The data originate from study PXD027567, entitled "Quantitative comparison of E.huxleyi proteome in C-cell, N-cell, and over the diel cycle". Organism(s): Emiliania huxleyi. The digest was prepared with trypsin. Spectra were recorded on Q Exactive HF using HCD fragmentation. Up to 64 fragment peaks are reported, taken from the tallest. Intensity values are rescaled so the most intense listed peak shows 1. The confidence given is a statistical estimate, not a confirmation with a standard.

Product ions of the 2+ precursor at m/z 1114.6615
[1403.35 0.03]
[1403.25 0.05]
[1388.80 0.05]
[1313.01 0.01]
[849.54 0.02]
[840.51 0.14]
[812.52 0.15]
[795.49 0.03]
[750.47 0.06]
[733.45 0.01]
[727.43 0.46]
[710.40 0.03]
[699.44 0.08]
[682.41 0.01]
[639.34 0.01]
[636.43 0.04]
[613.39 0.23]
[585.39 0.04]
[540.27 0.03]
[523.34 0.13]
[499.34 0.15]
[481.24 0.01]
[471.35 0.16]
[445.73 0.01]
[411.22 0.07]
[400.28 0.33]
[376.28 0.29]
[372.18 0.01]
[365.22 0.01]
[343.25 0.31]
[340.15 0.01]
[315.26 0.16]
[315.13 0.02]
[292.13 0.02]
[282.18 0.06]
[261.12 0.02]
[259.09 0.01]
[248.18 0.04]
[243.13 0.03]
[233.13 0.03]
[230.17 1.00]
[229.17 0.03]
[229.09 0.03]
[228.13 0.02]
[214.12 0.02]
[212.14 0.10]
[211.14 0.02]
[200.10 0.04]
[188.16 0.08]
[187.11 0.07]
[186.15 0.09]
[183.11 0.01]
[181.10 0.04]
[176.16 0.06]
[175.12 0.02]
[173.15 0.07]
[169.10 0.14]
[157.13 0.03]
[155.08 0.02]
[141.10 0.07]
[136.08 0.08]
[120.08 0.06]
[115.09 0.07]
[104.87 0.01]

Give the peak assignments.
[(120.08, "immonium F"), (141.10, "PA-CO internal"), (169.10, "PA internal"), (211.14, "IP internal"), (214.12, "VN internal"), (228.13, "NI internal"), (229.09, "NN internal"), (230.17, "cleaved tag"), (243.13, "IE internal"), (259.09, "EE internal"), (282.18, "IPA internal"), (315.26, "a1"), (343.25, "b1"), (372.18, "IEE internal"), (376.28, "y1"), (400.28, "b2"), (411.22, "PAIE internal"), (471.35, "a3"), (499.34, "b3"), (523.34, "y2"), (540.27, "PAIEE internal"), (585.39, "a4"), (613.39, "b4"), (636.43, "y3"), (639.34, "PAIEEV internal"), (699.44, "a5"), (710.40, "b5-NH3"), (727.43, "b5"), (733.45, "y4-NH3"), (750.47, "y4"), (812.52, "a6"), (840.51, "b6"), (849.54, "y5"), (1388.80, "y10")]

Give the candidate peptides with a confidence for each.
  (tmt)-LGVNNIPAIEEVNLFK(tmt)	confident, 99%